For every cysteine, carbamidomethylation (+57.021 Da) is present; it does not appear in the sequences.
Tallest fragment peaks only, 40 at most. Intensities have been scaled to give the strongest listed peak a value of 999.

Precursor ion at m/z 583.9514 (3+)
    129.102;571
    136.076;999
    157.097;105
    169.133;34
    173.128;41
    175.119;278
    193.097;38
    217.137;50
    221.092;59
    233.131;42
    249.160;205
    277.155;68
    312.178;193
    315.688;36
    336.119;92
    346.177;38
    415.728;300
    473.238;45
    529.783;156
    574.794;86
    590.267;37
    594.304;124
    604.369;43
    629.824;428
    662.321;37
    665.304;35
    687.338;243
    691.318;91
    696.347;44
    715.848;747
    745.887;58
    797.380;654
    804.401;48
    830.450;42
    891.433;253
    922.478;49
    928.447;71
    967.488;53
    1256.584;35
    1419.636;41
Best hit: GVYGDAEIDAELARDR - 99%
Backbone bonds with an ion: 10 of 15; Protein's organism: Frankia alni; Measured neutral mass: 1748.832 Da; Order taken from the database: G1-V2, A10-E11, L12-D15
Matched peaks:
y1 175.119
y5++ 315.688
y7 830.450
y7++ 415.728
y8++ 473.238
y9++ 529.783
y10++ 594.304
y11++ 629.824
y12++ 687.338
y13++ 715.848
y14++ 797.380
b2 157.097
y8-NH3 928.447
a2 129.102
int. YG-CO 193.097
int. YG 221.092
int. YGD 336.119
imm. Y 136.076

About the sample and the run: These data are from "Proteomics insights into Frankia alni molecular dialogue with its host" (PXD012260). The sample originates from Frankia alni ACN14a. Proteomic profiling of the nitrogen-fixing actinobacterium Frankia alni ACN14a to define proteins involved in its molecular dialogue with its actinorhizal plant host. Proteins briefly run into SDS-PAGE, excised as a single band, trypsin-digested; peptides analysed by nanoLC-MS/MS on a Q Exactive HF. Recorded for this sample: strain: ACN14a. The peptides come from proteins digested with trypsin.